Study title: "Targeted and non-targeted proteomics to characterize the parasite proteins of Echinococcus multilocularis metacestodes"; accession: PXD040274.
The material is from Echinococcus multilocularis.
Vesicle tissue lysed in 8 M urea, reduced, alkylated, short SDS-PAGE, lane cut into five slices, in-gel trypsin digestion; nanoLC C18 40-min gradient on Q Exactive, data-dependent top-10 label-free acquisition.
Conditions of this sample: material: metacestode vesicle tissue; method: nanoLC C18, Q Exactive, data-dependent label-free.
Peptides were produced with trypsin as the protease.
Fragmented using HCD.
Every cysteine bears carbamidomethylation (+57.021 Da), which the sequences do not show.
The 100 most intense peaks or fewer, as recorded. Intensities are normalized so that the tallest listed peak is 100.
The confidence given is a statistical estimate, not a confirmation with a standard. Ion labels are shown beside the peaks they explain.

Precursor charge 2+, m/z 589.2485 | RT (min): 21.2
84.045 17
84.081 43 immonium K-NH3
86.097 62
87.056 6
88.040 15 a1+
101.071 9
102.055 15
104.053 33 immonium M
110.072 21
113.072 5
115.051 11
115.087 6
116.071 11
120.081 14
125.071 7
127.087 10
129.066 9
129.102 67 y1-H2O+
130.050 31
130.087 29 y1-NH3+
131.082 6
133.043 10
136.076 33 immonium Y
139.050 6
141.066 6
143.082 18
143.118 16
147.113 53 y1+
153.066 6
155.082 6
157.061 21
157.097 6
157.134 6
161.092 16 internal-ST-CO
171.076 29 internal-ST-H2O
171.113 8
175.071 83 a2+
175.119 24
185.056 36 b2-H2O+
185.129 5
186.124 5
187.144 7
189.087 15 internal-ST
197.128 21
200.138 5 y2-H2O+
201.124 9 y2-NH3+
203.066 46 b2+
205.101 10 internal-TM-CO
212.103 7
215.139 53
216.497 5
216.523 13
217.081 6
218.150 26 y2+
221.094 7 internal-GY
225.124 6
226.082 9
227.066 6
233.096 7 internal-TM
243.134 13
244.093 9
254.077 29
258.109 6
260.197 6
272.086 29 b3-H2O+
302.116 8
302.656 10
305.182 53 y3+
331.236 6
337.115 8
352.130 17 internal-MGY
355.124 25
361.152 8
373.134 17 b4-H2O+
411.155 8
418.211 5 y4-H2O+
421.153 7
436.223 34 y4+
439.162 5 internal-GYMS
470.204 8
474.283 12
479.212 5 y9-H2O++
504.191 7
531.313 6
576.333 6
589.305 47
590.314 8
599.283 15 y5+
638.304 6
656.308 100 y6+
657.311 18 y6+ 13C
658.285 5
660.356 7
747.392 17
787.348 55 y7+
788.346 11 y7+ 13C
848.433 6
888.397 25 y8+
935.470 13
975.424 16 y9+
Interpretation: DSSTMGYMSAK
Probability correct: 0.99
Other possibilities: n/a
Modified residues: none
Formula: C47H76N12O19S2
Theoretical neutral mass: 1176.4791 Da
Matched intensity: 55%
Bonds covered: 9 of 10
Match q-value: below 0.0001
Organism: Echinococcus multilocularis
Observed mass: 1176.482 Da
Residues the ladder does not order: D1-S2
Another precursor seems to contribute: ELSTSEAEAIK, charge 2, m/z 589.30; its peaks: b2+ at 243.134, y2+ at 260.197, y3+ at 331.236, y5+ at 531.313, y6+ at 660.356, y7+ at 747.392, y8+ at 848.433, y9+ at 935.470